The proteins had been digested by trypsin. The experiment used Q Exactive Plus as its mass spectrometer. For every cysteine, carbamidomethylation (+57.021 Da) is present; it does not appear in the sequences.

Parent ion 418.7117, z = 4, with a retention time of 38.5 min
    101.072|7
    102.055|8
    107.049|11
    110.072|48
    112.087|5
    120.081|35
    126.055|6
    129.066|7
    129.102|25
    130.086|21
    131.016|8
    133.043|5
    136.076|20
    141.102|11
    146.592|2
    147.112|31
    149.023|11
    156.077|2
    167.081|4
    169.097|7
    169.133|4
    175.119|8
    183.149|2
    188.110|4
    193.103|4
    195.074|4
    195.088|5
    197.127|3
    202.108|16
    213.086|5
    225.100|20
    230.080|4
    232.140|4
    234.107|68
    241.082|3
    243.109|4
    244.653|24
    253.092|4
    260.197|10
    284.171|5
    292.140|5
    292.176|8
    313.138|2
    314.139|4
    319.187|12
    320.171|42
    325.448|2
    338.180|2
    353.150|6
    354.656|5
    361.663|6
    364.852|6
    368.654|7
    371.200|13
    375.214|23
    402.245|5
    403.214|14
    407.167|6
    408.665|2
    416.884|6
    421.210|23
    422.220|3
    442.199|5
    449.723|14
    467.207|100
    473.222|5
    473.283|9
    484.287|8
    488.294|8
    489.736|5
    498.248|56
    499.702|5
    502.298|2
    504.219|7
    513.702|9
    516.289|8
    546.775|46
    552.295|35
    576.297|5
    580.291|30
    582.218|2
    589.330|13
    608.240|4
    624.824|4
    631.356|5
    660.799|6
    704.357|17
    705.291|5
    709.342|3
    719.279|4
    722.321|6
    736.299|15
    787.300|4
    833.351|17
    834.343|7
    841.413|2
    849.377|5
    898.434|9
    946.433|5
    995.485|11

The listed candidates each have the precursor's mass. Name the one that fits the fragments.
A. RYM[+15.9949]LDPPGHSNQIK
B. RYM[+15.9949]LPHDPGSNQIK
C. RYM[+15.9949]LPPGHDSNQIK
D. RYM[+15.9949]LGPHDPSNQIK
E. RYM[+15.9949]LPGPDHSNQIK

(C)
Matching b and y ions: 11 for A, 12 for B, 17 for C, 10 for D and 15 for E.

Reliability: secure, 99%
Fragment matches:
101.072 → Q immonium
110.072 → H immonium
112.087 → R-NH3 immonium
129.102 → y1-H2O
130.086 → y1-NH3
136.076 → Y immonium
147.112 → y1
195.088 → internal GH
225.100 → b3-H2O 2+
234.107 → b3 2+
243.109 → internal NQ
253.092 → internal HD
260.197 → y2
292.140 → internal PGH
292.176 → a2
320.171 → b2
364.852 → y10 3+
407.167 → internal PGHD
421.210 → y7 2+
449.723 → y8 2+
467.207 → b3
484.287 → y4-H2O
489.736 → y9-NH3 2+
498.248 → y9 2+
502.298 → y4
504.219 → internal PPGHD
516.289 → b4-CH4SO
546.775 → y10 2+
552.295 → a4
580.291 → b4
589.330 → y5
608.240 → internal PGHDSN
704.357 → y6
841.413 → y7
898.434 → y8
995.485 → y9